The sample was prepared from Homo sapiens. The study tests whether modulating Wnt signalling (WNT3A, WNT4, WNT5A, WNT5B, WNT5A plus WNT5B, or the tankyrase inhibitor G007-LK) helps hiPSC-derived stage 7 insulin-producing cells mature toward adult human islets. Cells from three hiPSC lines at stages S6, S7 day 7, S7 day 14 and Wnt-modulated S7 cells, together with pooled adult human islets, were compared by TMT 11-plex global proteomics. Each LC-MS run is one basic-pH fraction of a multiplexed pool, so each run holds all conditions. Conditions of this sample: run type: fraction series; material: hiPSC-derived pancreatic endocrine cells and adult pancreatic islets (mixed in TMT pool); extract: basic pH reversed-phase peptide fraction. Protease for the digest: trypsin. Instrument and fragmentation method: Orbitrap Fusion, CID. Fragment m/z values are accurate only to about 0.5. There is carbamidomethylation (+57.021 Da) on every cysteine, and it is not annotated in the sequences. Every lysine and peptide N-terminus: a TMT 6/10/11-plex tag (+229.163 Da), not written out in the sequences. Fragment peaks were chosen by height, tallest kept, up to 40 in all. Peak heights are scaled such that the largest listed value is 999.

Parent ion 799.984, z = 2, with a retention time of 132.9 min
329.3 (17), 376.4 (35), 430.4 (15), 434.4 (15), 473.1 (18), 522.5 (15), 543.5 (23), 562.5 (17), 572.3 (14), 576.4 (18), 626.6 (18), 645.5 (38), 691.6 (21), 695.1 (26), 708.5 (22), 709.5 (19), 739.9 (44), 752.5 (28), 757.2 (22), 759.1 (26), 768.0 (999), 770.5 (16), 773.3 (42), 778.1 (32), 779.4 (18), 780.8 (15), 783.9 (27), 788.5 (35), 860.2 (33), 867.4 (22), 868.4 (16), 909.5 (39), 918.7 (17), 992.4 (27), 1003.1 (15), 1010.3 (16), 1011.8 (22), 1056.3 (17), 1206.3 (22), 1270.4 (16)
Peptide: VTIM[+15.9949]GIYSIK (90%)
Modifications: oxidation on M4 | Calculated mass: 1597.9519 Da | Backbone bonds with an ion: 3 of 9 | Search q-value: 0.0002 | From protein: DNA replication licensing factor MCM5 (MCM5, P33992) | Residues: 263-272 | Taxon: Homo sapiens
Fragment annotation:
y1 376.4
b3 543.5
y6 909.5